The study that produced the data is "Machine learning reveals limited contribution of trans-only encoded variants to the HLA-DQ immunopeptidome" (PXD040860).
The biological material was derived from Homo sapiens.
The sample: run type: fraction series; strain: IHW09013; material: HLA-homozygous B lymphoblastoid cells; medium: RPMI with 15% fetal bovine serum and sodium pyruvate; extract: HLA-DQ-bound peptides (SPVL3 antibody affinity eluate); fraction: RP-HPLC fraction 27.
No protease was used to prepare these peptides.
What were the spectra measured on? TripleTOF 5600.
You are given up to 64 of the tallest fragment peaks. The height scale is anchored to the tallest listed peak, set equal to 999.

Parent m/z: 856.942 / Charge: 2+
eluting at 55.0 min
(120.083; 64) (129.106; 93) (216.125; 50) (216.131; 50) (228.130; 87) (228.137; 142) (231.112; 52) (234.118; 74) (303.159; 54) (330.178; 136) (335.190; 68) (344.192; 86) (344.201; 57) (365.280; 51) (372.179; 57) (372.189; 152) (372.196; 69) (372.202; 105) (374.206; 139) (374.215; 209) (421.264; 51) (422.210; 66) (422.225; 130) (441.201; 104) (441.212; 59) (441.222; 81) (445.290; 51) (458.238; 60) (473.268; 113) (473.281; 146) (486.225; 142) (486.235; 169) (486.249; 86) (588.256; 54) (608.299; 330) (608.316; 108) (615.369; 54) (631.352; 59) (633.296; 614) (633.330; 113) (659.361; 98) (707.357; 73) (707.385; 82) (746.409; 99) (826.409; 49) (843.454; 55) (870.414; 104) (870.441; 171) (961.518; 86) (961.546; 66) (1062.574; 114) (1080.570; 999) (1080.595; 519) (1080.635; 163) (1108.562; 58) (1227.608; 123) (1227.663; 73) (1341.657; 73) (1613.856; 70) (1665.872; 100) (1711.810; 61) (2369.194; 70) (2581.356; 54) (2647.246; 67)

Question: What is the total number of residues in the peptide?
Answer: Residues: 14.

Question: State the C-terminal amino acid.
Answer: T = threonine.

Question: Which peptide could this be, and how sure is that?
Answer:
1. (-17.03)-QFINFPIYVWSSKT - secure, 99%

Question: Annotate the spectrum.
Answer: y_3 335.19, y_4 422.23, y_5 608.30, y_6 707.39, y_7 870.44, y_9 1080.57, y_10 1227.66, y_11 1341.66, b_3 372.19, b_4 486.24, b_5 633.30, b_7 843.45, y_9-H2O 1062.57, b_7-NH3 826.41, a_2 231.11, a_3 344.20, a_4 458.24, SK internal 216.13, IN internal 228.14, PIY internal 374.21, PIYV internal 473.28, PIYVW internal 659.36, Imm-F 120.08

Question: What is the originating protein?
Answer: Endoplasmin (HSP90B1, P14625), residues 273 to 286.

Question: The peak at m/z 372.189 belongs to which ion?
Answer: The peak at m/z 372.189 is assigned to b_3, which represents the first 3 residues (QFI), charge 1+.